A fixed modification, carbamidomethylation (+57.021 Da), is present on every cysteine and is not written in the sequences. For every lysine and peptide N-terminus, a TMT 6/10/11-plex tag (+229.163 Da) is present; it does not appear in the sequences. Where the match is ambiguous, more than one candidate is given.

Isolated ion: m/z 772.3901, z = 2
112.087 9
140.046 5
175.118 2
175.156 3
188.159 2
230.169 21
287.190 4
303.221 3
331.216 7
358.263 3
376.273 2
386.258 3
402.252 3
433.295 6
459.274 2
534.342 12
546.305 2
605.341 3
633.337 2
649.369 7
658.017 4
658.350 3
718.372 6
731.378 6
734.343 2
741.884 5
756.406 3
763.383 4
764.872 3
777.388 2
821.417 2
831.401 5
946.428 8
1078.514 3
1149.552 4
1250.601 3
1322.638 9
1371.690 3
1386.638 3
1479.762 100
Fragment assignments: tag ion (230.169); y3 (534.342); b8-CH4SO (946.428); b1 (331.216); y4 (649.369); y2 (433.295); b7-CH4SO (831.401); precursor-H2O++ (763.383); y10-CH4SO (1149.552); b2 (402.252); y9-CH4SO (1078.514); a1 (303.221); y1-H2O (358.263); a5 (605.341); y1 (376.273); b4 (546.305); b5 (633.337); b3 (459.274)
Candidate: TAGSSM(ox)N(deam)DTGK, low, 50%; else TAGSSM(ox)NDTGK as its M+1 isotope, low, 40%
The 1 Da shift has two readings: isotope or deamidation.
Protein match: Voltage-dependent anion-selective channel protein 2 (NEMVEDRAFT_v1g194326, A7SWS9) | Residues: 44-54 | Organism: Nematostella vectensis | Measured neutral mass: 1542.766 Da

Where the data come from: Species: Nematostella vectensis. Conditions of this sample: material: decellularized mesoglea (extracellular matrix). The peptides result from digestion with trypsin. Instrument | Q Exactive.